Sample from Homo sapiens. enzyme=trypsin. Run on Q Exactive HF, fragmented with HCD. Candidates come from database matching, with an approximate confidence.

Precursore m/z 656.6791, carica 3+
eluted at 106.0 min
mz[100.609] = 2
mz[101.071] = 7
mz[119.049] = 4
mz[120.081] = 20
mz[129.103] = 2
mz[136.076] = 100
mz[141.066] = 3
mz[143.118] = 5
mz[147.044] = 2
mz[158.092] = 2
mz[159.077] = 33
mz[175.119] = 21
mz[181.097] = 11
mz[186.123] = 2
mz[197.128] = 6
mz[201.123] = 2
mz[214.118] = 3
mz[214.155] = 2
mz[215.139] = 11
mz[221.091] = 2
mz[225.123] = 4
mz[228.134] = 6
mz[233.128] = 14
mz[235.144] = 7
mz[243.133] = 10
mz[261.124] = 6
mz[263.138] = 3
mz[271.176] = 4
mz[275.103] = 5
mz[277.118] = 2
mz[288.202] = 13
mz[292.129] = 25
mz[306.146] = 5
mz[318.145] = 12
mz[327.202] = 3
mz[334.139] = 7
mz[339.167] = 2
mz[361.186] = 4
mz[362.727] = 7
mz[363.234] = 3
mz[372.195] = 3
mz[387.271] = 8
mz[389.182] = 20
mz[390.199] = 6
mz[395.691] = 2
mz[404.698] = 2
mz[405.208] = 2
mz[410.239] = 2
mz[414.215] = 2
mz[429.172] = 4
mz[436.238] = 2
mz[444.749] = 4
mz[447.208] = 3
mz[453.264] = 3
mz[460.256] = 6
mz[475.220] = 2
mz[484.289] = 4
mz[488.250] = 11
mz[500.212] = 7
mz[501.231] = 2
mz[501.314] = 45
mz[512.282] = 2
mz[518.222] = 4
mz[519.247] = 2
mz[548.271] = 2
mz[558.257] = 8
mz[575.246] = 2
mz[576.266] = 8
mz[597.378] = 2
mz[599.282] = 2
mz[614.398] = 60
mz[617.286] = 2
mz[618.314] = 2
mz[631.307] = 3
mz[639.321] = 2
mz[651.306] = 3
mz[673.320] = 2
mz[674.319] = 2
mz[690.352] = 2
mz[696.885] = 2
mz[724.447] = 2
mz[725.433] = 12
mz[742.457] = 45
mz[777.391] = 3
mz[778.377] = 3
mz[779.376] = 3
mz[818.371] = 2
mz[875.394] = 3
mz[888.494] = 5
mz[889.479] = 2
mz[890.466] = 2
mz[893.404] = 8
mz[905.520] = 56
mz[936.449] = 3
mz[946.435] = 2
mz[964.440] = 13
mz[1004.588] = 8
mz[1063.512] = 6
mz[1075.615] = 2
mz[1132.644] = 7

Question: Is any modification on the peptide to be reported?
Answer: Yes. To be listed: carbamidomethylation on E4.

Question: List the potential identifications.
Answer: ELFE(+57.02)PYGAVYQINVLR (highly likely, 90%)

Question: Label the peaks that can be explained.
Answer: imm(Q) at 101.071; imm(F) at 120.081; imm(Y) at 136.076; y1-NH3 at 158.092; y1 at 175.119; int. NV-CO at 186.123; int. NV at 214.118; a2 at 215.139; int. YG at 221.091; b2-H2O at 225.123; int. IN at 228.134; int. PY-CO at 233.128; int. VY-CO at 235.144; b2 at 243.133; int. PY at 261.124; int. VY at 263.138; y2-NH3 at 271.176; y2 at 288.202; int. YQ at 292.129; int. FE(+57.02)-CO at 306.146; int. PYG at 318.145; int. INV at 327.202; int. FE(+57.02) at 334.139; b3-H2O at 372.195; y3 at 387.271; int. PYGA at 389.182; b3 at 390.199; y7-NH3^2 at 444.749; y7^2 at 453.264; y4-NH3 at 484.289; int. PYGAV at 488.250; y4 at 501.314; a4 at 548.271; b4-H2O at 558.257; b4 at 576.266; y5 at 614.398; b5 at 673.320; y12^2 at 696.885; y6-NH3 at 725.433; y6 at 742.457; b6-H2O at 818.371; b7-H2O at 875.394; y7-NH3 at 888.494; b7 at 893.404; y7 at 905.520; a8 at 936.449; b8-H2O at 946.435; b8 at 964.440; y8 at 1004.588; b9 at 1063.512; y10 at 1132.644

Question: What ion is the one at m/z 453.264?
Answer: It is y7^2 at m/z 453.264: the last 7 residues (YQINVLR), charge 2+.

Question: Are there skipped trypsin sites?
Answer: Zero missed sites.

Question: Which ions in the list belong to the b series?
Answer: b2, b3, b4, b5, b7, b8 and b9.